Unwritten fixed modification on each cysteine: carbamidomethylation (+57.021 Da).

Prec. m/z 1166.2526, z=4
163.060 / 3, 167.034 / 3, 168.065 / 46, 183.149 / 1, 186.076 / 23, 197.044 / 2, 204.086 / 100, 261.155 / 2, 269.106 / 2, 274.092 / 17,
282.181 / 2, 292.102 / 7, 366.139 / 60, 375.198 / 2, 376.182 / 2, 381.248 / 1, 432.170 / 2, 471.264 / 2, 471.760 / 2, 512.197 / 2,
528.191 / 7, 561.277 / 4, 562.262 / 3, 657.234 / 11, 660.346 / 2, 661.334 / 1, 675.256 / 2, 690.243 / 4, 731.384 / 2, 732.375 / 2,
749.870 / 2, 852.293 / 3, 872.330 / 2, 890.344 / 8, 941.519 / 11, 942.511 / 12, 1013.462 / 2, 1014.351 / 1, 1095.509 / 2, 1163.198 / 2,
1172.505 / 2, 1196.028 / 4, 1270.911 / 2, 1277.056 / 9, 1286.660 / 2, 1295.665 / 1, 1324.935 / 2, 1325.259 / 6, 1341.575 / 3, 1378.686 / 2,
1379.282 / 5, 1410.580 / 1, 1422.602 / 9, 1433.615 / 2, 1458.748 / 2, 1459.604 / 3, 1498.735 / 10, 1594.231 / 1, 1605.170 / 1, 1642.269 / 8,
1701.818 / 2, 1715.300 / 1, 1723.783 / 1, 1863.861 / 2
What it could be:
1. MHYDQSQPPYYNVTAMNVPIAVWNGGK with an N-glycan of about 1582 Da, composition not settled - very likely, 90%
Peak annotations: y3 = 261.155, y4 = 375.198, y5 = 561.277, y6 = 660.346, y7 = 731.384, y9 = 941.519, y9²⁺ = 471.264, b2 = 269.106, b3 = 432.170, b5 = 675.256, b7 = 890.344, b11 = 1410.580, b7-H2O = 872.330, oxonium HexNAc-2H2O = 168.065, oxonium HexNAc-H2O = 186.076, oxonium HexNAc = 204.086, oxonium HexHexNAc = 366.139, oxonium Hex2HexNAc = 528.191, Y4³⁺ = 1270.911, Y1²⁺ = 1642.269, int(PIA) = 282.181, int(VPIA) = 381.248

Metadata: For digestion, trypsin was used. Fragmentation was carried out by HCD.